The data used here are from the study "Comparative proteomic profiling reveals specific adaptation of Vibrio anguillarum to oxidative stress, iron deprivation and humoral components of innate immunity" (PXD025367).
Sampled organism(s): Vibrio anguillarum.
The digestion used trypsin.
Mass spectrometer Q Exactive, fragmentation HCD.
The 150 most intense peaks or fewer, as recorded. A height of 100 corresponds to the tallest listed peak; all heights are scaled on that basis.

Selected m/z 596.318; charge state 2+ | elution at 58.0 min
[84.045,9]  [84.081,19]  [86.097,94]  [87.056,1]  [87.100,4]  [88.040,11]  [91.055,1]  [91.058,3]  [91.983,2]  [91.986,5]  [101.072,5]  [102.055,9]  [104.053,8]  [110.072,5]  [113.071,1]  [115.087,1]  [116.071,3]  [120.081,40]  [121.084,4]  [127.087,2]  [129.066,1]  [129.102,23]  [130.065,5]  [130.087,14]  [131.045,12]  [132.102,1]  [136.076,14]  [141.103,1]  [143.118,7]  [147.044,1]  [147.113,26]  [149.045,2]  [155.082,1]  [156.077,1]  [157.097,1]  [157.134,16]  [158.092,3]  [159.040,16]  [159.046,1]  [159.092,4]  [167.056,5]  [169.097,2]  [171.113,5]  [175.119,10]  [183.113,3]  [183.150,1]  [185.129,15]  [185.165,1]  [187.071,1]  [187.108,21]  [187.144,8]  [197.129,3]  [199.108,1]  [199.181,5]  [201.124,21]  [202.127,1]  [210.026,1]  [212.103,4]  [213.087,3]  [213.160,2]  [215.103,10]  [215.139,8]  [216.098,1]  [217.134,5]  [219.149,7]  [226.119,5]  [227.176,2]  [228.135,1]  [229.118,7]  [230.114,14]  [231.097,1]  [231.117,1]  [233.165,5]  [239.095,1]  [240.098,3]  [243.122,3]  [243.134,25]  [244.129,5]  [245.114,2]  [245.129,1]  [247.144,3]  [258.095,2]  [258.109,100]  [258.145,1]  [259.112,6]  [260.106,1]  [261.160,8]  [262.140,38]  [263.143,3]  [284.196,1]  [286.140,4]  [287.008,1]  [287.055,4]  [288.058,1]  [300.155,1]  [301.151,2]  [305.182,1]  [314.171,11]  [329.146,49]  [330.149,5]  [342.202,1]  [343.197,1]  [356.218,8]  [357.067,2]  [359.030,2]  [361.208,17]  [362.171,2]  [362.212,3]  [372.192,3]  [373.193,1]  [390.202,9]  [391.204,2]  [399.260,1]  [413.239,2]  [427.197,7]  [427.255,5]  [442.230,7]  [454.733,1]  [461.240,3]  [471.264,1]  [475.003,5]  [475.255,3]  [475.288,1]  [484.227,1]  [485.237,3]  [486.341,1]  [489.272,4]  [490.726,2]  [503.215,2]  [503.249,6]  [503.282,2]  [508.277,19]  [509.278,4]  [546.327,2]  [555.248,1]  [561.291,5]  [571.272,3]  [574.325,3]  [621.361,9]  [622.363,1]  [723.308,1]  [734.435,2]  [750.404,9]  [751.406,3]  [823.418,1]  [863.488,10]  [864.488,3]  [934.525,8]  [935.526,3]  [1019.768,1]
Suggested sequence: (+43.01)-DVALEIFVDK (90%)
PTMs: carbamylation on the N-terminus | Elemental formula: C54H86N12O18 | Backbone bonds with an ion: 9 of 9 | Neutral mass: 1190.621 Da | Order taken from the database: none
Annotated peaks: 258.11 b2; 86.10 imm. L/I; 329.15 b3; 120.08 imm. F; 262.14 y2; 147.11 y1; 243.13 internal LE; 129.10 y1-18; 187.11 internal VD-28; 84.08 imm. K-17; 508.28 y4; 361.21 y3; 157.13 internal AL-28; 159.04 b1; 185.13 internal AL; 130.09 y1-17; 230.11 a2; 131.05 a1; 314.17 internal ALE; 88.04 imm. D; 215.10 internal VD; 863.49 y7; 750.40 y6; 102.06 imm. E; 390.20 internal EIF; 621.36 y5; 84.05 imm. E-18; 215.14 internal LE-28; 261.16 internal IF; 934.53 y8; 356.22 internal LEI; 219.15 internal FV-28; 442.23 b4; 143.12 internal VA-28; 259.11 b2 iso1; 233.17 internal IF-28; 171.11 internal VA; 330.15 b3 iso1; 427.26 internal ALEI; 244.13 y2-18; 87.10 imm. L/I iso1; 121.08 imm. F iso1; 509.28 y4 iso1; 489.27 internal EIFV; 247.14 internal FV; 751.41 y6 iso1; 935.53 y8 iso1; 240.10 b2-18; 263.14 y2 iso1; 864.49 y7 iso1; 475.26 internal IFVD; 362.21 y3 iso1; 372.19 internal EIF-18; 571.27 b5; 362.17 internal FVD; 245.11 y2-17; 301.15 a3; 391.20 internal EIF iso1; 413.24 internal VALE; 284.20 internal VAL; 343.20 y3-18; 622.36 y5 iso1; 231.12 a2 iso1; 373.19 internal EIF-18 iso1